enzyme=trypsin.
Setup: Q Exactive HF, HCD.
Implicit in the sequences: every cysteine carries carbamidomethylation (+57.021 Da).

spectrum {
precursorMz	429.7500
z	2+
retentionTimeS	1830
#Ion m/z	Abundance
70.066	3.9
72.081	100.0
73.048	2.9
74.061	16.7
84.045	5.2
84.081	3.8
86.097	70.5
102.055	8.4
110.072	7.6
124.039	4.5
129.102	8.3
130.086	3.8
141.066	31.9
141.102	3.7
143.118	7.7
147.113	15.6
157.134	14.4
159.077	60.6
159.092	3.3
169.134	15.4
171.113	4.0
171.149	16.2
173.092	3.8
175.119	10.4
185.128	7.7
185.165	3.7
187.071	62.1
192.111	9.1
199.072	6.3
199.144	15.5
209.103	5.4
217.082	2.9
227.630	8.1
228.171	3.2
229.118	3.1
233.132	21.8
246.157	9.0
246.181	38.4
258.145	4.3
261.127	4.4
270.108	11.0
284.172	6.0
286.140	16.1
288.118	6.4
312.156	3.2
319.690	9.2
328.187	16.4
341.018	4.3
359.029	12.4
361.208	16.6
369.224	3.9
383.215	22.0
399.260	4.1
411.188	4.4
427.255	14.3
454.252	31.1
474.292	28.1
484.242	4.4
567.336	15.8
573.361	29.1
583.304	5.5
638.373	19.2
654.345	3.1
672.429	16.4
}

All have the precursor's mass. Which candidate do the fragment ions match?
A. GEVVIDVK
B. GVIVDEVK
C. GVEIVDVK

A. Matched fragment ions of the b and y series: 8 for A, 2 for B and 5 for C.

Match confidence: firm, 99%
Annotated peaks: 147.113 y1; 246.181 y2; 361.208 y3; 474.292 y4; 573.361 y5; 672.429 y6; 187.071 b2; 286.140 b3; 129.102 y1-18; 130.086 y1-17; 228.171 y2-18; 159.077 a2; 258.145 a3; 171.149 VV-28 internal; 199.144 VV internal; 229.118 EV internal; 328.187 EVV internal; 427.255 VVID internal; 72.081 Imm-V; 84.045 Imm-E-18; 84.081 Imm-K-17; 86.097 Imm-L/I; 102.055 Imm-E
Looks chimeric with: M(ox)LDTAVALAHAR (3+), giving 175.119 y1; 246.157 y2; 261.127 b2; 383.215 y3; 454.252 y4; 567.336 y5; 638.373 y6